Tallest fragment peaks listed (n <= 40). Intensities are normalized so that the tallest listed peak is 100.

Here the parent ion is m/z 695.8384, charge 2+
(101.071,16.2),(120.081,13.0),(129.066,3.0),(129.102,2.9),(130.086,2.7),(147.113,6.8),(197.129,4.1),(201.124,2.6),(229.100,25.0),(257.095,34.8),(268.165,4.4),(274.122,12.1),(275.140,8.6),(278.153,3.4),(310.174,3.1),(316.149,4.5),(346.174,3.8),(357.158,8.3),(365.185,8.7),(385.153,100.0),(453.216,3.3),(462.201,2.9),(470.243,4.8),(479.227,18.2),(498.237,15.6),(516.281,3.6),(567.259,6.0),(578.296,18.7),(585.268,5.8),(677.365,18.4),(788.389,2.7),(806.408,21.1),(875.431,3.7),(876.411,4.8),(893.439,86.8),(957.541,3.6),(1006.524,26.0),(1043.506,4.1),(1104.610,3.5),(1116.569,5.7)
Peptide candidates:
#1 C[+39.9949]LQISEVVNSMK 0.75
Neutral mass: 1389.662 Da
Fragment ions:
385.153	b3
893.439	y8
257.095	b2
1006.524	y9
229.100	a2
806.408	y7
578.296	y5
677.365	y6
479.227	y4
101.071	immonium Q
498.237	b4
365.185	y3
357.158	a3
147.113	y1
567.259	b5-18
585.268	b5
1116.569	y10-18
470.243	a4
876.411	y8-17
316.149	int(SEV)
875.431	y8-18
278.153	y2
129.102	y1-18
462.201	y4-17
130.086	y1-17
788.389	y7-18
201.124	int(IS)

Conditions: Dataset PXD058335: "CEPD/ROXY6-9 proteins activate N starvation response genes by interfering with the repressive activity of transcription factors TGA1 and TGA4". The sample was sourced from Arabidopsis thaliana. Recorded for this sample: strain: Col-0; material: root; treatment: biotin 150 µM, 1 h; extract: streptavidin pull-down of biotinylated proteins. Protease for the digest: trypsin. Recorded on Q Exactive HF. Multiply charged fragments may be listed at their singly charged m/z, since the data were charge-deconvoluted.